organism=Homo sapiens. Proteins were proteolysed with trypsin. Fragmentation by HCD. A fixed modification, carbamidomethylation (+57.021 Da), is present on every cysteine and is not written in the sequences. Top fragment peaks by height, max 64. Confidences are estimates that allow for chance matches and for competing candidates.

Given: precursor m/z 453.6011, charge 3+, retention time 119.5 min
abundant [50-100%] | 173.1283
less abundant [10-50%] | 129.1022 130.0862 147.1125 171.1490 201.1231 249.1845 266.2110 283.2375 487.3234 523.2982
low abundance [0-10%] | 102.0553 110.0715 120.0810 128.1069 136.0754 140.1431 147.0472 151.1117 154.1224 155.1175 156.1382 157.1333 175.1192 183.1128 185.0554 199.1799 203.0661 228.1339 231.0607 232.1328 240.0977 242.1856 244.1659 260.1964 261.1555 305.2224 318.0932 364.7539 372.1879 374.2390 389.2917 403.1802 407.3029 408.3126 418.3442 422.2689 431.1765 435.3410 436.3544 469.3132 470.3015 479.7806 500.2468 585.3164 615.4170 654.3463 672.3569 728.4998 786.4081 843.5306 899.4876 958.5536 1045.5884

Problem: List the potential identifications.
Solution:
  SLLSN[Deamidated]DLKLNLK	confident, 99%

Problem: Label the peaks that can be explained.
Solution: 147.1125 -> y1 | 260.1964 -> y2 | 374.2390 -> y3 | 487.3234 -> y4 | 244.1659 -> y4^2 | 615.4170 -> y5 | 728.4998 -> y6 | 364.7539 -> y6^2 | 843.5306 -> y7 | 422.2689 -> y7^2 | 958.5536 -> y8 | 479.7806 -> y8^2 | 1045.5884 -> y9 | 523.2982 -> y9^2 | 201.1231 -> b2 | 129.1022 -> y1-18 | 130.0862 -> y1-17 | 242.1856 -> y2-18 | 469.3132 -> y4-18 | 470.3015 -> y4-17 | 183.1128 -> b2-18 | 173.1283 -> a2 | 185.0554 -> int. SN[Deamidated]-18 | 203.0661 -> int. SN[Deamidated] | 228.1339 -> int. LN | 231.0607 -> int. N[Deamidated]D | 318.0932 -> int. SN[Deamidated]D | 431.1765 -> int. LSN[Deamidated]D